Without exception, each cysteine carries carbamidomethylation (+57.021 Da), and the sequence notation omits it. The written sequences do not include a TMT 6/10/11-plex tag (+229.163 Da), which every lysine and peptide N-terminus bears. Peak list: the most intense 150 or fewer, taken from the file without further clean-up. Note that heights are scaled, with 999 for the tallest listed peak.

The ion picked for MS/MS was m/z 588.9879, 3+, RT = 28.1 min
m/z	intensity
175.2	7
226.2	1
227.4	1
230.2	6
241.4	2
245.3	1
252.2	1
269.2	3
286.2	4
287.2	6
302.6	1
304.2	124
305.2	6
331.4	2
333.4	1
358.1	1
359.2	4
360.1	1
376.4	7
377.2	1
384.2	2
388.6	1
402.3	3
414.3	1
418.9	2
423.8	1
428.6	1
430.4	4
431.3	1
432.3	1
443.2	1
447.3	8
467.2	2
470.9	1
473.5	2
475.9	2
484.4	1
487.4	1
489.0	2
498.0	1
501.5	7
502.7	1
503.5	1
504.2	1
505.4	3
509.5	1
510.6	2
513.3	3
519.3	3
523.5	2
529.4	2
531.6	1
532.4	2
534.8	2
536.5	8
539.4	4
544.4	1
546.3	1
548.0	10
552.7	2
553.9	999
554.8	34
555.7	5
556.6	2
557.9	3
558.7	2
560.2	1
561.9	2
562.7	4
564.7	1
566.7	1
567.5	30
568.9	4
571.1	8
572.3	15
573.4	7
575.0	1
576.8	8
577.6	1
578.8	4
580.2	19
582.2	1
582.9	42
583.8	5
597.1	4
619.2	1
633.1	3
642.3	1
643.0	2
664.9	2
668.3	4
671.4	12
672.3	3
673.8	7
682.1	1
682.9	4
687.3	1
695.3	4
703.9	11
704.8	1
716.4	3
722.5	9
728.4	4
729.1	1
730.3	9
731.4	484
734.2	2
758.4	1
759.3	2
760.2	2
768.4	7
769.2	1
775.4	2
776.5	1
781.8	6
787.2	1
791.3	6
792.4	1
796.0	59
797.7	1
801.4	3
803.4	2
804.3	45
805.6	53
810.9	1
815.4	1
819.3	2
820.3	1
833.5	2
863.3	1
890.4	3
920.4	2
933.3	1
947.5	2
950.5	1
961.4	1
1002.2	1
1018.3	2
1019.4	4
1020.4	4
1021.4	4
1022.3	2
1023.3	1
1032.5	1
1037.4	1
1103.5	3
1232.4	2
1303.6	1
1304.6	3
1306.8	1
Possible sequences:
1. EAAAVGSSSKDER 0.90
Calculated monoisotopic mass: 1763.9419 Da; Error: -0.0 ppm; Matched intensity: 29%; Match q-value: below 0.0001; Protein: Symplekin (Sympk, Q80X82); Protein positions: 1247-1259
Peak annotations:
ion	m/z
b11²⁺	731.4
y2	304.2
b12²⁺	796.0

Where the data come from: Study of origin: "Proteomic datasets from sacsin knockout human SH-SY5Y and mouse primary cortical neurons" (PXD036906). Sampled organism(s): Mus musculus. Peptides were generated by digestion with trypsin. The experiment used CID for fragmentation. Fragment m/z values are accurate only to about 0.5.